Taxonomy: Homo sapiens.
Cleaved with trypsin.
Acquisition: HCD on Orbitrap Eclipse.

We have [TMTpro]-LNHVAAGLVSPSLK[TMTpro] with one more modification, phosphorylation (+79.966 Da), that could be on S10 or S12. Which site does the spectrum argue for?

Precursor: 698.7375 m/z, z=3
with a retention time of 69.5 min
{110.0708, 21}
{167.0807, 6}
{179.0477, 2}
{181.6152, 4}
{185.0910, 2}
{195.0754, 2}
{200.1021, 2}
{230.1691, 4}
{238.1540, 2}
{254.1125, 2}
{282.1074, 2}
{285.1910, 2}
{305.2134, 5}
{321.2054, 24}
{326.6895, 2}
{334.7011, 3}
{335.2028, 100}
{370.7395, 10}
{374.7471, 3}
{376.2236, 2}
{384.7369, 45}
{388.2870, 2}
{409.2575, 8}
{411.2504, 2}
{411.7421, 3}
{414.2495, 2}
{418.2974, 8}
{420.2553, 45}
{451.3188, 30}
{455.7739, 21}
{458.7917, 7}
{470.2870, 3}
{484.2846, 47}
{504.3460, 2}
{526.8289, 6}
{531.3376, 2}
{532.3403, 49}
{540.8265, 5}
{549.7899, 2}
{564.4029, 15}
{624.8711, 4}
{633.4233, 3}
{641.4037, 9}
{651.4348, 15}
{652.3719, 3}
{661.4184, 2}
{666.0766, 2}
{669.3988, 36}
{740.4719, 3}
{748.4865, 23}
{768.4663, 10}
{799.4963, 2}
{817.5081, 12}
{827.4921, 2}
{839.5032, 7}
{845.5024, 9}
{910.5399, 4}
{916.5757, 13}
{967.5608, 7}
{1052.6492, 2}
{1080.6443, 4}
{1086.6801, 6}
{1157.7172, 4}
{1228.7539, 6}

Ion evidence (y4^2+ at 374.7471, y3 at 651.4348 and y4 at 748.4865) fits S10, not S12. It sits on S10: [TMTpro]-LNHVAAGLVS[Phospho]PSLK[TMTpro].

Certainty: 0.99
Annotation:
110.0708	imm(H)
167.0807	int PS-H2O
185.0910	int PS
200.1021	int AAG
305.2134	cleaved tag
326.6895	b3-NH3^2+
335.2028	b3^2+
374.7471	y4^2+
376.2236	b4-NH3^2+
384.7369	b4^2+
409.2575	y5-H3PO4^2+
411.2504	b5-H2O^2+
411.7421	b5-NH3^2+
418.2974	b1
420.2553	b5^2+
451.3188	y1
455.7739	b6^2+
458.7917	y6-H3PO4^2+
484.2846	b7^2+
504.3460	a2
532.3403	b2
540.8265	b8^2+
564.4029	y2
624.8711	b10-H3PO4^2+
633.4233	y3-H2O
641.4037	a3
651.4348	y3
652.3719	b3-NH3
666.0766	parent-H3PO4^3+
669.3988	b3
740.4719	a4
748.4865	y4
768.4663	b4
817.5081	y5-H3PO4
839.5032	b5
910.5399	b6
916.5757	y6-H3PO4
967.5608	b7
1052.6492	a8
1080.6443	b8
1086.6801	y8-H3PO4
1157.7172	y9-H3PO4
1228.7539	y10-H3PO4